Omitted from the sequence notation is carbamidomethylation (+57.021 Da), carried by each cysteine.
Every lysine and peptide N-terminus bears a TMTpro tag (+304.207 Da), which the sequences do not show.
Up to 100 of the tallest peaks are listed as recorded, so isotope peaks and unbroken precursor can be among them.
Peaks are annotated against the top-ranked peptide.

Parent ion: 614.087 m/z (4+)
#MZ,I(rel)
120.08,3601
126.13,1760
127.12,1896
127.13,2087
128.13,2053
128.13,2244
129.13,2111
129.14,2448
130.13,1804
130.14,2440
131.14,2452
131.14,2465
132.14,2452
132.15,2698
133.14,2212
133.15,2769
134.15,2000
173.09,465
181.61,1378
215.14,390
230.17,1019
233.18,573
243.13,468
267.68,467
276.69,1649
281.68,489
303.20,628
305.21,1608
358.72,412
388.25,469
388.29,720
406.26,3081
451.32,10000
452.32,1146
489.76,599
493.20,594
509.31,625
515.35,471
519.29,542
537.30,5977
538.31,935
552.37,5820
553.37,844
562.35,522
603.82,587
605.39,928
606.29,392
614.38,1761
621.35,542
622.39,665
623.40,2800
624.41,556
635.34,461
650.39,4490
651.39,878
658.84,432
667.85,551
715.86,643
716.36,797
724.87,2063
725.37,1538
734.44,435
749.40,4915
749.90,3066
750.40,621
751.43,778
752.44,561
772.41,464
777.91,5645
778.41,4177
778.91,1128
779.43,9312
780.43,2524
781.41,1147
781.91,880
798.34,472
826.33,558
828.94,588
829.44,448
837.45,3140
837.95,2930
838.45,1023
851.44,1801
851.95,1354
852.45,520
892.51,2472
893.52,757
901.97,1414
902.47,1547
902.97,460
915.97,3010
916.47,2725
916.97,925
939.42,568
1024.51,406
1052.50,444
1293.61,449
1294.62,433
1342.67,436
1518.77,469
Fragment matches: Imm-F (120.08), tag reporter (126.13), tag reporter (127.12), tag reporter (127.13), tag reporter (128.13), tag reporter (128.13), tag reporter (129.13), tag reporter (129.14), tag reporter (130.13), tag reporter (130.14), tag reporter (131.14), tag reporter (131.14), tag reporter (132.14), tag reporter (132.15), tag reporter (133.14), tag reporter (133.15), tag reporter (134.15), internal AT (173.09), internal LE-CO (215.14), internal LE (243.13), y2-H2O²⁺ (267.68), y2²⁺ (276.69), y3-H2O²⁺ (303.20), whole tag (305.21), b1 (406.26), y1 (451.32), y1+i (452.32), internal NQLD[Cation:Na] (493.20), a2 (509.31), b2-H2O (519.29), b2 (537.30), b2+i (538.31), y2 (552.37), y2+i (553.37), y8²⁺ (603.82), y3-H2O (605.39), a3 (622.39), y3 (623.40), y3+i (624.41), b3 (650.39), b3+i (651.39), y9-H2O²⁺ (658.84), y9²⁺ (667.85), y10-H2O²⁺ (715.86), y10-NH3²⁺ (716.36), y10²⁺ (724.87), y10²⁺+i (725.37), y4-H2O (734.44), a4 (751.43), a4+i (752.44), y11-H2O²⁺ (772.41), b4 (779.43), b4+i (780.43), y11²⁺ (781.41), y11²⁺+i (781.91), b5 (892.51), b5+i (893.52)
Match: TMLELLNQLDGFEATK and a sodium ion in place of a proton (+21.982 Da), position not fixed by the fragments, probability 90%
Organism: Homo sapiens

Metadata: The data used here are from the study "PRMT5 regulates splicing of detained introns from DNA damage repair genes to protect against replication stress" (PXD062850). This sample is of Homo sapiens origin. Sample conditions: material: Merkel cell carcinoma cells. Proteins were proteolysed with trypsin. The mass spectrometer used was Orbitrap Eclipse, with HCD as the fragmentation method.